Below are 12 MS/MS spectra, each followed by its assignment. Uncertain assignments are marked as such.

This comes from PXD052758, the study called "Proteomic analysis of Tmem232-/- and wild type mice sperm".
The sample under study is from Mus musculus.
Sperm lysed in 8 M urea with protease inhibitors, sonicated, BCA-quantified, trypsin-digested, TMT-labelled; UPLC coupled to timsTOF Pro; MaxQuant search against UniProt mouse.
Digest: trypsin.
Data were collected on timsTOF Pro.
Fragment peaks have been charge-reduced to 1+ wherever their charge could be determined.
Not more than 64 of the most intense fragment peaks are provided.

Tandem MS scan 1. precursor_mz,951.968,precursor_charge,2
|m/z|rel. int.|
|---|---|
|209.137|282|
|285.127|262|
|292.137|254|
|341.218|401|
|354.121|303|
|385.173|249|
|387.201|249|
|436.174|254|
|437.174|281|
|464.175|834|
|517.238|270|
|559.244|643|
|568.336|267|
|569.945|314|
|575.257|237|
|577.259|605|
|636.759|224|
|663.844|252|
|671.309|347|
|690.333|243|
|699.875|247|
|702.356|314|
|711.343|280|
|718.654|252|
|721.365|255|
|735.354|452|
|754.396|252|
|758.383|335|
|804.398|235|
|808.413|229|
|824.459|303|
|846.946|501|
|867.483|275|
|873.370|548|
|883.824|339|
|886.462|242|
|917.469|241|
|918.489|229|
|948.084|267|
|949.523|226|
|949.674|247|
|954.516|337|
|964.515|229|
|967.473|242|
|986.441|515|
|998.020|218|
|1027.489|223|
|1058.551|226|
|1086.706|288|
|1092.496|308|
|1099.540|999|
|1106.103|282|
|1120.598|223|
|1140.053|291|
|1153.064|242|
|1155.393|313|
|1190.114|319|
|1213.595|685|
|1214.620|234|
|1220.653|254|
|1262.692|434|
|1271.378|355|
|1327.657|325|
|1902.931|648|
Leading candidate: DGSGFLINLIDSPGHVDF (confidence 0.90)
Modified residues: none | Chemical formula: C86H127N21O28 | From protein: Elongation factor 2 (Eef2, P58252) | Residues: 94-111 | Species: Mus musculus
Fragment annotation:
internal PGH 292.137
internal LIN 341.218
b5 464.175
y4 517.238
b6-H2O 559.244
b6 577.259
y12(2+) 663.844
y6 671.309
b7 690.333
b8 804.398
y8 873.370
b9 917.469
y9 986.441
y10 1099.540
y11 1213.595
b12-H2O 1214.620

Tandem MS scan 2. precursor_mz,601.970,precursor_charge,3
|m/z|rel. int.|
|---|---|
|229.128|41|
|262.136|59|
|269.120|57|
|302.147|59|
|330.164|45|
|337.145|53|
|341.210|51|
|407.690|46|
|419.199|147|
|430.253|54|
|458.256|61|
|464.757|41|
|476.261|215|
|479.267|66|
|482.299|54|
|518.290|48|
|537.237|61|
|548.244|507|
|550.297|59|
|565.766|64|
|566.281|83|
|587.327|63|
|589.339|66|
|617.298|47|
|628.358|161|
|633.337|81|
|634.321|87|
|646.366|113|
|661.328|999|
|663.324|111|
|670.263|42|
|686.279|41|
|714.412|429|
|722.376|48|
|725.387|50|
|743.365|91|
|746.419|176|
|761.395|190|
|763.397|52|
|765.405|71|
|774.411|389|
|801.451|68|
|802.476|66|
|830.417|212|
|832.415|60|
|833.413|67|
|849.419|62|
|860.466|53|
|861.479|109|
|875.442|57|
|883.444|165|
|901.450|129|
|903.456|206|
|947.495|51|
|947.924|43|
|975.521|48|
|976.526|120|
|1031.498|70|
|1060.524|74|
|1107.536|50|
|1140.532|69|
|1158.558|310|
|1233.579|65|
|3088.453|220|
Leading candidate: RFDEILEAS(-h2o)DGIMVAR (confidence 0.90)
Modified residues: dehydration on S9 | Chemical formula: C78H126N22O25S | From protein: Pyruvate kinase PKM (Pkm, P52480) | Residues: 279-294 | Species: Mus musculus
Fragment annotation:
y2-NH3 229.128
b3 419.199
y4 476.261
b4 548.244
y5 589.339
a5 633.337
y6 646.366
b5 661.328
a6 746.419
y7 761.395
b6 774.411
y8 830.417
y9-H2O 883.444
y9 901.450
b7 903.456
b10-H2O 1140.532

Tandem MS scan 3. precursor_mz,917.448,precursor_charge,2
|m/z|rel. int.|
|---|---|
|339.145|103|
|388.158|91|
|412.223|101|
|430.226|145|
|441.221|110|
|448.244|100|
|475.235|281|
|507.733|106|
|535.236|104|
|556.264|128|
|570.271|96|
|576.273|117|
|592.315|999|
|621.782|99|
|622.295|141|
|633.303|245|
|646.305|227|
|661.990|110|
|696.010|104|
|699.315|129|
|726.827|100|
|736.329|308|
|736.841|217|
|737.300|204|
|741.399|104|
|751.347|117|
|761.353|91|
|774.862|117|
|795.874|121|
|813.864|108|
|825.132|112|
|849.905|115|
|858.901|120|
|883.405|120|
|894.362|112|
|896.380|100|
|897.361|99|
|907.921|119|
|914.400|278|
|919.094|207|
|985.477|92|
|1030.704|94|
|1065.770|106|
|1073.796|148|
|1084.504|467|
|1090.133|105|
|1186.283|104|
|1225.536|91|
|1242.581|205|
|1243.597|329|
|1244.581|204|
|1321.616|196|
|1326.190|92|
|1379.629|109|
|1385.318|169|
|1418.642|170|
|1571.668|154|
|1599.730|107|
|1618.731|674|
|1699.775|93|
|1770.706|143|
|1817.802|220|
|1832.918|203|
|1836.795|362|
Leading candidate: GHVFEESQVAGTPMFVV (confidence 0.90)
Modified residues: none | Chemical formula: C83H124N20O25S | From protein: Elongation factor 2 (Eef2, P58252) | Residues: 768-784 | Species: Mus musculus
Fragment annotation:
b4 441.221
internal PMFV 475.235
b5 570.271
y5 592.315
b12(2+) 621.782
b6 699.315
b14-H2O(2+) 726.827
b16-H2O(2+) 849.905
b16(2+) 858.901
b8-H2O 896.380
b8-NH3 897.361
b8 914.400
b10 1084.504
b12-NH3 1225.536
b12 1242.581
b13-H2O 1321.616
b15-H2O 1599.730
b16-NH3 1699.775

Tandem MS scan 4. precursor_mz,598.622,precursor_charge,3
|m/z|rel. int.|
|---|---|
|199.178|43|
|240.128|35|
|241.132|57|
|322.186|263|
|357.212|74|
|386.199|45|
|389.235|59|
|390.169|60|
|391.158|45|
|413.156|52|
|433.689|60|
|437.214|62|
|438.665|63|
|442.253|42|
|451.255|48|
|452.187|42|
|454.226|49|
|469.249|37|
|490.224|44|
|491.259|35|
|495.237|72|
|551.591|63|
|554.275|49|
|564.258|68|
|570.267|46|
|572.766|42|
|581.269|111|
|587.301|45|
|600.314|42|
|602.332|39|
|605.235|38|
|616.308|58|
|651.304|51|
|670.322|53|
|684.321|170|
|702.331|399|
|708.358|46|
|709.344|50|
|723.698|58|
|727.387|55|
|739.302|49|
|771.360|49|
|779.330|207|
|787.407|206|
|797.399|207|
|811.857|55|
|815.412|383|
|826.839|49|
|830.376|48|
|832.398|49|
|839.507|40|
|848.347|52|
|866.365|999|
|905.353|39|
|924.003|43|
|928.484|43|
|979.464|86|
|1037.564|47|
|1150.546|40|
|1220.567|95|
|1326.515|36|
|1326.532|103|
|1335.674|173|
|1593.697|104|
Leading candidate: TDLEKDIISDT(-h2o)SGDFR (confidence 0.45); alternatively TDLEKDIISD(-h2o)TSGDFR (confidence 0.40); alternatively anything else (confidence 0.15)
The fragments leave the site open.
From protein: Annexin A2 (Anxa2, P07356) | Residues: 153-168 | Species: Mus musculus
Fragment annotation under the best match:
y2 322.186
internal KDI 357.212
y7(2+) 390.169
y8(2+) 433.689
y3 437.214
y9(2+) 490.224
b5-NH3 570.267
y5 581.269
b5 587.301
b13-H2O(2+) 670.322
b6-H2O 684.321
b6 702.331
y7 779.330
b7-H2O 797.399
b7 815.412
y8-H2O 848.347
y8 866.365
b8 928.484
y9 979.464
y12 1335.674

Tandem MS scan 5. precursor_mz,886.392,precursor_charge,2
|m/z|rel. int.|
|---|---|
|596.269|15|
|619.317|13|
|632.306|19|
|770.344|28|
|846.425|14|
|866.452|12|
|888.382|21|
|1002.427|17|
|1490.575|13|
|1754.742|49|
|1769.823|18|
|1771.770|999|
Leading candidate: LVAWYDNEYGYSNR and a sodium ion in place of a proton (+21.982 Da), position not fixed by the fragments (confidence 0.40); alternatively anything else (confidence 0.60)
Fragment annotation:
y5 596.269
b6 770.344
y7 888.382
y8 1002.427
p 1771.770

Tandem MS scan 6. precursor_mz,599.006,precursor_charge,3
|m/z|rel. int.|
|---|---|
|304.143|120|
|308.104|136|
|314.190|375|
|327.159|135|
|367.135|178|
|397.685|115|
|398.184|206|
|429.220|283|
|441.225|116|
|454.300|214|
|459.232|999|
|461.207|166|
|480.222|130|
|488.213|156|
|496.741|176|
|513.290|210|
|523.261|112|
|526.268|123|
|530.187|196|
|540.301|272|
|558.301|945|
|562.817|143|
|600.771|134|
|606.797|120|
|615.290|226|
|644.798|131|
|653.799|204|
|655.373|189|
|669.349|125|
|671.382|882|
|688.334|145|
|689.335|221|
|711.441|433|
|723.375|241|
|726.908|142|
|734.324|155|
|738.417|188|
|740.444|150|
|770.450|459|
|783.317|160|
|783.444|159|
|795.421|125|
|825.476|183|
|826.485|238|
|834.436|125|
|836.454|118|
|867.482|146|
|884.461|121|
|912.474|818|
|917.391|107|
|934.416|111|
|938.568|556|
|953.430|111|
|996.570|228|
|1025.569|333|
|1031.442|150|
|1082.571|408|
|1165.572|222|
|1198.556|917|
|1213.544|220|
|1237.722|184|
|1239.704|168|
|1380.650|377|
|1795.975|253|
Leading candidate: LDKGQIQEIVLVGGST(-h2o)R (confidence 0.20); alternatively LDKGQIQEIVLVGGS(-h2o)TR (confidence 0.15); alternatively anything else (confidence 0.65)
The fragments leave the site open.
Fragment annotation under the best match:
y5-H2O 441.225
y5 459.232
b9(2+) 513.290
y6 558.301
b10(2+) 562.817
b6 655.373
y7 671.382
y8 770.450
b7 783.444
b8 912.474
b9 1025.569
b11 1237.722

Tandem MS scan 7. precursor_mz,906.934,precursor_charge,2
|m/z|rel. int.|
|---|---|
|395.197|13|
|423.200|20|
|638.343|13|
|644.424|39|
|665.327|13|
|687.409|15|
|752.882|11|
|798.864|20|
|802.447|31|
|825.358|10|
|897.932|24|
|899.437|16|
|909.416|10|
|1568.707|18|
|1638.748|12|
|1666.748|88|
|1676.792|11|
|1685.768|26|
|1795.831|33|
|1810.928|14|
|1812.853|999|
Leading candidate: HGDLLEC(cam)ADDRAELAK (confidence 0.90)
Modified residues: carbamidomethylation on C7 | Chemical formula: C74H121N23O28S | From protein: Albumin (Alb, P07724) | Residues: 271-286 | Species: Mus musculus
Fragment annotation:
b4 423.200
b6 665.327
y6 687.409
y7 802.447
b7 825.358
p-H2O(2+) 897.932
a15 1638.748
b15 1666.748
p 1812.853

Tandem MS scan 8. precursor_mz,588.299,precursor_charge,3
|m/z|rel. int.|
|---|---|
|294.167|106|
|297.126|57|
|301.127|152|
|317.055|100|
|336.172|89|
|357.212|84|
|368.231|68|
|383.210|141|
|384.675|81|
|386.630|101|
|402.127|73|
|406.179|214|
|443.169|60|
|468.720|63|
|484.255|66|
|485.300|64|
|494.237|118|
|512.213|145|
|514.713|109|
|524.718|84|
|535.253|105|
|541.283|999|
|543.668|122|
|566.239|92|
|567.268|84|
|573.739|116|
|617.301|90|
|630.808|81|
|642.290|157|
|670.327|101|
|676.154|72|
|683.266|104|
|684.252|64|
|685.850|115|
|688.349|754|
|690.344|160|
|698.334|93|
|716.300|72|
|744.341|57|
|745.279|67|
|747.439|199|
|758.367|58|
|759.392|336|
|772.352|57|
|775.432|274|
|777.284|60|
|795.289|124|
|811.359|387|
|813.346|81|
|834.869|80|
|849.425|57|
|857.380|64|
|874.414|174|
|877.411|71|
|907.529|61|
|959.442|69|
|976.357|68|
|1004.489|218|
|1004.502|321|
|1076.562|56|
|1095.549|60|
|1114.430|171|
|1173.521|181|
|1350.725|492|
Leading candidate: KLGDVYVNDAFGTAHR (confidence 0.90)
Modified residues: none | Chemical formula: C78H119N23O24
Fragment annotation:
y2-H2O 294.167
y3 383.210
b9-NH3(2+) 494.237
y5 541.283
y6 688.349
a7 747.439
y7 759.392
b7 775.432
y8-NH3 857.380
y8 874.414
b9 1004.502

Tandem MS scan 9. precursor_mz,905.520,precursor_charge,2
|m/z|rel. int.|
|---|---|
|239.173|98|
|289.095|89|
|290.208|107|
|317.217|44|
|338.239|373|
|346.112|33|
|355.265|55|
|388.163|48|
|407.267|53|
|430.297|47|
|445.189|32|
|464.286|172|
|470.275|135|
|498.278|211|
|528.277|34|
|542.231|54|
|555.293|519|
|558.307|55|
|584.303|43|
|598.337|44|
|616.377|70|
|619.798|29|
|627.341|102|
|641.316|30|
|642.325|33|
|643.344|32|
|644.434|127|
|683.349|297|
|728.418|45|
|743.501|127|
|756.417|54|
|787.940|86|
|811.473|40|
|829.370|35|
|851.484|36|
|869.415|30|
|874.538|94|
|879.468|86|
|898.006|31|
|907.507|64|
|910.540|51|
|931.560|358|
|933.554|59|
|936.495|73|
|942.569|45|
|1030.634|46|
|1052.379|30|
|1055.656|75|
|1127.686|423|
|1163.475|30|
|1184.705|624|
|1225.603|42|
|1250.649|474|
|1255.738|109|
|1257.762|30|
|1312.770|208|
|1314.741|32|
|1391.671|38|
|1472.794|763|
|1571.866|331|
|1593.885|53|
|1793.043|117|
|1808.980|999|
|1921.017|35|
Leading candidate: (+26)-VLVC(cam)GAGPVGMVTLLVAK (confidence 0.90)
Modified residues: an acetaldehyde adduct on the N-terminus and carbamidomethylation on C4 | From protein: Sorbitol dehydrogenase (Sord, Q64442) | Residues: 176-193 | Species: Mus musculus
Fragment annotation:
b2 239.173
internal C(cam)GA 289.095
y3 317.217
b3 338.239
internal VC(cam)GA 388.163
y4 430.297
a4 470.275
b4 498.278
b5 555.293
y6 644.434
b7 683.349
y7 743.501
y8 874.538
b9 879.468
y9 931.560
b10 936.495
y10 1030.634
y11 1127.686
y12 1184.705
y13 1255.738
y14 1312.770
y15 1472.794
y16 1571.866

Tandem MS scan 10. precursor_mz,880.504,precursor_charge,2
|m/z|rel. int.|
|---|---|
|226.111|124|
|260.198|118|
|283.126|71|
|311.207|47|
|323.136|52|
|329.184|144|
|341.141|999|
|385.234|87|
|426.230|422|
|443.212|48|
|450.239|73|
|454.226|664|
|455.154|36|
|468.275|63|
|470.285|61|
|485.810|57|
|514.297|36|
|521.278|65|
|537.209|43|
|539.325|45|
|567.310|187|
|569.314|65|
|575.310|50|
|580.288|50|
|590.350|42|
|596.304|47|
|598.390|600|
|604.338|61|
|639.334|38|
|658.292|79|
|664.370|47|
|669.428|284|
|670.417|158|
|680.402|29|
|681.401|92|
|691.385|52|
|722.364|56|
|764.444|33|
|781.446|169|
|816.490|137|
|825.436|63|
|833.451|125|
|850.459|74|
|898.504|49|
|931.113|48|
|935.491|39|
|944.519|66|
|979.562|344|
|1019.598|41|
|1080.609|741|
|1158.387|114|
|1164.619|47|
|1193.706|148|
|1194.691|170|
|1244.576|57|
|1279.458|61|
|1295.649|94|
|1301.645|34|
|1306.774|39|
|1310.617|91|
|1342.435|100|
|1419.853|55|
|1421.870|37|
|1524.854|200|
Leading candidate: (+26)-AGADIIITYFAPQLLK (confidence 0.85); alternatively anything else (confidence 0.15)
Modified residues: an acetaldehyde adduct on the N-terminus | From protein: Delta-aminolevulinic acid dehydratase (Alad, P10518) | Residues: 310-325 | Species: Mus musculus
Fragment annotation:
y2 260.198
b4-H2O 323.136
b4 341.141
a5 426.230
b5 454.226
b6 567.310
y5 598.390
y6 669.428
b7 680.402
b8 781.446
y7 816.490
b9 944.519
y8 979.562
y9 1080.609
y10 1193.706
y11 1306.774
y12 1419.853

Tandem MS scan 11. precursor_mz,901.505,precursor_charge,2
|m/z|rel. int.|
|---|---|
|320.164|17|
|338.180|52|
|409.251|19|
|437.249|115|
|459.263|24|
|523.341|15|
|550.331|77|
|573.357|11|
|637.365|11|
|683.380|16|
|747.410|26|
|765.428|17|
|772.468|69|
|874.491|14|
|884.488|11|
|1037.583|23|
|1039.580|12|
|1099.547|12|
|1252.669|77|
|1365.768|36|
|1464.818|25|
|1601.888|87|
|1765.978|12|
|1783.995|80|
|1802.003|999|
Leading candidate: LSHVISQHQSLLGNIR (confidence 0.99)
Modified residues: none | Chemical formula: C78H132N26O23 | From protein: ATP synthase F(1) complex subunit alpha, mitochondrial (Atp5f1a, Q03265) | Residues: 512-527 | Species: Mus musculus
Fragment annotation:
b3 338.180
a4 409.251
b4 437.249
y4 459.263
b5 550.331
b6 637.365
y12(2+) 683.380
b7-H2O 747.410
b7 765.428
y7 772.468
b8-H2O 884.488
y9 1037.583
b10-H2O 1099.547
y11 1252.669
y12 1365.768
y13 1464.818
y14 1601.888
p 1802.003

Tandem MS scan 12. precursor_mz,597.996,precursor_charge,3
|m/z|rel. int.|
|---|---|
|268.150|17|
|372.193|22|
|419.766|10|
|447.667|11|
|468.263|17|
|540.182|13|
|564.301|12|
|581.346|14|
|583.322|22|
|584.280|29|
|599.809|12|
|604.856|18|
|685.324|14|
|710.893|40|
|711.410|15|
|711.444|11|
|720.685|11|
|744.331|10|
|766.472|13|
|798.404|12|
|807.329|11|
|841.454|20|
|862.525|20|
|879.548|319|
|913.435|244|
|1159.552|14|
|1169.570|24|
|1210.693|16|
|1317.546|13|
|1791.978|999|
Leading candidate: TNRPDTLDPALLRPGR (confidence 0.90)
Modified residues: none | Chemical formula: C76H130N26O24 | From protein: 26S proteasome regulatory subunit 10B (Psmc6, P62334) | Residues: 279-294 | Species: Mus musculus
Fragment annotation:
b3 372.193
y4-NH3 468.263
y5-NH3 581.346
b5 584.280
y11(2+) 604.856
b6 685.324
y13(2+) 710.893
b7 798.404
y8-NH3 862.525
y8 879.548
b8 913.435
p 1791.978